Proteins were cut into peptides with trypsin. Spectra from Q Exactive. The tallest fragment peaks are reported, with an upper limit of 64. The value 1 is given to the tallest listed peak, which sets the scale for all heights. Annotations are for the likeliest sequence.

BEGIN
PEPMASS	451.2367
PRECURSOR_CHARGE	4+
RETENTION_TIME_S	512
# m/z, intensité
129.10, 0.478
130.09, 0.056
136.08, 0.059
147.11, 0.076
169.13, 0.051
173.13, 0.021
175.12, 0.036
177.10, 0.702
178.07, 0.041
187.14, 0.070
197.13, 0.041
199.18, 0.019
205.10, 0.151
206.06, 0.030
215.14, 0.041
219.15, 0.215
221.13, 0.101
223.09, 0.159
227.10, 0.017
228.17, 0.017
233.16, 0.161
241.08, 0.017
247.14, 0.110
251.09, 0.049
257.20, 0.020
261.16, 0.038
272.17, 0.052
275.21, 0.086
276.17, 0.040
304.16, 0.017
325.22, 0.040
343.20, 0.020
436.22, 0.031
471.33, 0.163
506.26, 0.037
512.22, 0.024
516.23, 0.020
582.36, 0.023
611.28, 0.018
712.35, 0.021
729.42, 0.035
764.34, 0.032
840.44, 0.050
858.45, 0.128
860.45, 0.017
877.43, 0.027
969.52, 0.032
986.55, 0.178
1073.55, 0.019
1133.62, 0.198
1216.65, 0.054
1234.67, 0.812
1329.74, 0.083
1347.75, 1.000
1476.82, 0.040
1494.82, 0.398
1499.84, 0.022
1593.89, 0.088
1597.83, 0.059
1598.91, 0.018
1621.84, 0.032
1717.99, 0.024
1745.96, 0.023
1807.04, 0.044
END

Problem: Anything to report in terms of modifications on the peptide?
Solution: None.

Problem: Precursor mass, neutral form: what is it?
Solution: Subtract 1.00728 from the m/z and multiply the result by 4: 1800.918 Da.

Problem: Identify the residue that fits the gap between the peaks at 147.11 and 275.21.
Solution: Here the gap is 128.10, a match for lysine (K) with its residue mass of 128.09.

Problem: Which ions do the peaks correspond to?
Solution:
147.11 y1
275.21 y2
471.33 y4
729.42 y6
858.45 y7
986.55 y8
1133.62 y9
1234.67 y10
1347.75 y11
1494.82 y12
1597.83 y13
205.10 b2
129.10 y1-H2O
130.09 y1-NH3
257.20 y2-H2O
582.36 y5-H2O
840.44 y7-H2O
969.52 y8-NH3
1216.65 y10-H2O
1329.74 y11-H2O
1476.82 y12-H2O
177.10 a2
169.13 int PV-CO
187.14 int IT-CO
197.13 int PV
215.14 int IT
223.09 int FC-CO
227.10 int EP
228.17 int VK
233.16 int FI-CO
251.09 int FC
261.16 int FI
276.17 int FK
325.22 int PVK
506.26 int TFKE

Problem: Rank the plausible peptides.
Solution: GFCFITFKEEEPVKK
Posterior probability: 99%

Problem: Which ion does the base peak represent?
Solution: The ion y11 accounts for m/z 1347.75: the last 11 residues (ITFKEEEPVKK), charge 1+.

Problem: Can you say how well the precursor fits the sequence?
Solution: The deviation from the calculated m/z of 451.2353 is +3.1 ppm.

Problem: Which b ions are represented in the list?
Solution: b2.

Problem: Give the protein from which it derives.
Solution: Heterogeneous nuclear ribonucleoprotein D0 (HNRNPD, A0A0D9QWR4, Chlorocebus sabaeus), residues 224 to 238.